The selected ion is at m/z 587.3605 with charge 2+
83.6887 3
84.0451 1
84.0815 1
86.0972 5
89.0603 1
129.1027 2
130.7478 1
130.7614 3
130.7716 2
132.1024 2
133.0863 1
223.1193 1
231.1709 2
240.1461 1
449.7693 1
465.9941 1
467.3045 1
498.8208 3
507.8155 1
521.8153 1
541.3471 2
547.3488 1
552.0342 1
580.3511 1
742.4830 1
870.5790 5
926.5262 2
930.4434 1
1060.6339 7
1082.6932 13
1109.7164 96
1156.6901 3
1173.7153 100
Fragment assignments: 132.1024 [y1], 231.1709 [y2], 742.4830 [y6], 870.5790 [y7], 521.8153 [b8^2+], 240.1461 [b2-CH4SO], 926.5262 [b7-NH3], 1173.7153 [parent], 84.0451 [immonium E-H2O], 84.0815 [immonium K-NH3], 86.0972 [immonium L/I]
Ranking:
  M(ox)RKIREIVL	0.90
Elemental formula: C51H96N16O13S; Theoretical neutral mass: 1172.7063 Da; Precursor mass error: +0.1 ppm; Backbone bonds with an ion: 4 of 8; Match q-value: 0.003; Source protein: CCR4-NOT transcription complex subunit 8 (CNOT8, Q9UFF9); Residues: 24-32; Species: Homo sapiens; Precursor neutral mass: 1172.706 Da; Residues whose order the peaks leave open: M1-R2, I4-I7

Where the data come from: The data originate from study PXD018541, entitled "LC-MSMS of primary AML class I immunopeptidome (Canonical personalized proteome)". Sample organism: Homo sapiens. Experimental condition: material: leukemic blasts; clinical group: acute myeloid leukemia; extract: MHC class I peptides. No protease was added before measurement. The data come from Q Exactive HF.